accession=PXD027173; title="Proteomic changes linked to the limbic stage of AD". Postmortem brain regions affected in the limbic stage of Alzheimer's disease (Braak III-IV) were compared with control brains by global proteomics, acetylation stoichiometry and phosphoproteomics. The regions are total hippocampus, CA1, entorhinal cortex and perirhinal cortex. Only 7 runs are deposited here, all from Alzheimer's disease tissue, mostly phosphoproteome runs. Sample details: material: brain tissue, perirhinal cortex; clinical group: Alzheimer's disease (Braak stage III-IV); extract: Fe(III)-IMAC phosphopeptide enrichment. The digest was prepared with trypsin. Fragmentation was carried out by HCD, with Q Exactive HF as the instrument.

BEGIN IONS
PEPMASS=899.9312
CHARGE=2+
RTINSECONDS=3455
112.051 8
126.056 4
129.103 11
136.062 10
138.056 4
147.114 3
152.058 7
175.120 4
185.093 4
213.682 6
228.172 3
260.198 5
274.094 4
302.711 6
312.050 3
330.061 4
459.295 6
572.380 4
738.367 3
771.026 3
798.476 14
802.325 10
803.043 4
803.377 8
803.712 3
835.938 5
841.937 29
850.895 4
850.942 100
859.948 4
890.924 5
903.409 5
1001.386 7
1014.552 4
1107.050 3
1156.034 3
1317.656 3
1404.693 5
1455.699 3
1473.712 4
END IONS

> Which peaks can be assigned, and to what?
147.114 -> y1, 260.198 -> y2, 459.295 -> y4, 572.380 -> y5, 798.476 -> y7, 1014.552 -> y9, 1317.656 -> y12, 1404.693 -> y13, 228.172 -> b2, 1001.386 -> b9, 129.103 -> y1-H2O, 1473.712 -> y14-H3PO4, 903.409 -> b9-H3PO4, 850.942 -> precursor-H3PO4++, 890.924 -> precursor-H2O++

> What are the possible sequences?
KVS(ph)SSSESEPELAQLK [85%] or KVSS(ph)SSESEPELAQLK [10%]
The site of the modification is ambiguous.

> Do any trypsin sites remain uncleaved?
The chain stayed uncut after K1, which makes 1.

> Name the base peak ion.
Peak at m/z 850.942, assigned precursor-H3PO4++: the whole peptide after loss of phosphoric acid.

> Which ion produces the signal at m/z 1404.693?
m/z 1404.693 is identified as y13, representing the last 13 residues (SSSESEPELAQLK), charge 1+.